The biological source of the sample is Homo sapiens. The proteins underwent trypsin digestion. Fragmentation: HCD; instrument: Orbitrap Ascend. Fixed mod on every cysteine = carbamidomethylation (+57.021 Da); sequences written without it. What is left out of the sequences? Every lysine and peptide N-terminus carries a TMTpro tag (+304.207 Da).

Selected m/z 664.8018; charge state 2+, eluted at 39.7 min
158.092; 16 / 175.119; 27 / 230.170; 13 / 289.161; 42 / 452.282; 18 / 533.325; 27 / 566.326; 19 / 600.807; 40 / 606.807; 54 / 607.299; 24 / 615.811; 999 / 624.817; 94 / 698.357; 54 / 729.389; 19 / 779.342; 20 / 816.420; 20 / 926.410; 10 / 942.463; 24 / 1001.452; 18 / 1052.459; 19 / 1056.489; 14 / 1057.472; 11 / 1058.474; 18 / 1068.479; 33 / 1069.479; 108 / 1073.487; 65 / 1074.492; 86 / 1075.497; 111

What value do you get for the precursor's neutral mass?
1327.589 Da, i.e. (m/z − 1.00728) × 2.

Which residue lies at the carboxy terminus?
Arginine [R].

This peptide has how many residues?
9 residues.

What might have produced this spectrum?
FNYSGS(+79.97)GGR
How sure: highly likely, 95%

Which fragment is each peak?
y1-NH3+	158.092
y1+	175.119
y3+	289.161
b1+	452.282
b2+	566.326
precursor-H3PO4++	615.811
b3+	729.389
y8-H3PO4+	779.342
b4+	816.420
b6-H3PO4+	942.463